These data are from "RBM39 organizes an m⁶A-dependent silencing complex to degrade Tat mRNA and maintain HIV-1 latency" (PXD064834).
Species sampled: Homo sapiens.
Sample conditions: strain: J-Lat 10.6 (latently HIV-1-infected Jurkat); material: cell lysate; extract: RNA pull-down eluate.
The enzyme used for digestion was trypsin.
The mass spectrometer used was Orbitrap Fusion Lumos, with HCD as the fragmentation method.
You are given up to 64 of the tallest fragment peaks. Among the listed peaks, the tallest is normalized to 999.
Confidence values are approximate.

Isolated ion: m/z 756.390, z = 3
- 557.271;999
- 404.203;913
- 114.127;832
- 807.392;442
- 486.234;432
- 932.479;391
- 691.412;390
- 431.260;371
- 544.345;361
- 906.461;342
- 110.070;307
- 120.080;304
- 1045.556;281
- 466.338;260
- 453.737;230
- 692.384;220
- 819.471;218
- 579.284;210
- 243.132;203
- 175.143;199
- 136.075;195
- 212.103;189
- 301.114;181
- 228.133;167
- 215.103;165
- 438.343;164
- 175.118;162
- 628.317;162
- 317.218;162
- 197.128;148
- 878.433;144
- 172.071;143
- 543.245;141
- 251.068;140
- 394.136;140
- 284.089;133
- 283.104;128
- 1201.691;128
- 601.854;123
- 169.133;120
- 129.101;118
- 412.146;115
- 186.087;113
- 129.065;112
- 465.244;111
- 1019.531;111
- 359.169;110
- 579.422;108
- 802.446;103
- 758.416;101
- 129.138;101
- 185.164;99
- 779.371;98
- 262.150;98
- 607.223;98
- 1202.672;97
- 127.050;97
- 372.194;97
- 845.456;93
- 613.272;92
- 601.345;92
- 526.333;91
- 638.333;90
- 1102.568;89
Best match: [+28.0313]-LGEHNIDVLEGNEQFINAAK[+28.0313], probability 0.90
Formula: C100H159N27O33
Calculated mass: 2266.1594 Da
Cleavages seen: 10 of 19
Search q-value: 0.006
Protein: Trypsin (P00761)
Species: Sus scrofa
Residues whose order the peaks leave open: L1-H4, I6-D7, L9-E13
Annotated peaks: H immonium (110.070) | a1 (114.127) | F immonium (120.080) | internal GN (172.071) | y1 (175.143) | internal NA (186.087) | internal DV (215.103) | internal NI (228.133) | internal LE (243.132) | internal EGN-H2O (283.104) | internal EGN (301.114) | y3 (317.218) | b7²⁺ (404.203) | y4 (431.260) | b8²⁺ (453.737) | b4 (465.244) | y5 (544.345) | b5 (579.284) | y6 (691.412) | y7-NH3 (802.446) | b7 (807.392) | y7 (819.471) | b8 (906.461)